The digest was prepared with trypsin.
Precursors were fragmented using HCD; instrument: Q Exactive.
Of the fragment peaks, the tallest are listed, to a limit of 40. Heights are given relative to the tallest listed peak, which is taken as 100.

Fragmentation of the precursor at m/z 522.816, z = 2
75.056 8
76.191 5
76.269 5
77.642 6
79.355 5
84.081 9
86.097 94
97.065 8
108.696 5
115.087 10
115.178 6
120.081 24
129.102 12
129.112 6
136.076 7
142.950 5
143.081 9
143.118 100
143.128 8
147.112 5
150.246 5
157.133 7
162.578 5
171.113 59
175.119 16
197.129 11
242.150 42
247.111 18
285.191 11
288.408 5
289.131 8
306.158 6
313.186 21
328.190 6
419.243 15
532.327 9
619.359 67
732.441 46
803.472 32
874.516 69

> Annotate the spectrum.
y1 +R 175.12, y2 +M 306.16, y3 +L 419.24, y4 +L 532.33, y5 +S 619.36, y6 +L 732.44, y7 +A 803.47, y8 +A 874.52, b2 +GI 171.11, b3 +A 242.15, b4 +A 313.19, y2-NH3 289.13, a2 143.12, a4 285.19, int. AA-CO 115.09, int. AA 143.08, L/I immonium 86.10, R immonium 129.11

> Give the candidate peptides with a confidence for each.
GIAALSLLMR
Probability correct: 0.99

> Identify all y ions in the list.
y1, y2, y3, y4, y5, y6, y7 and y8.

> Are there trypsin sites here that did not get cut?
It has none.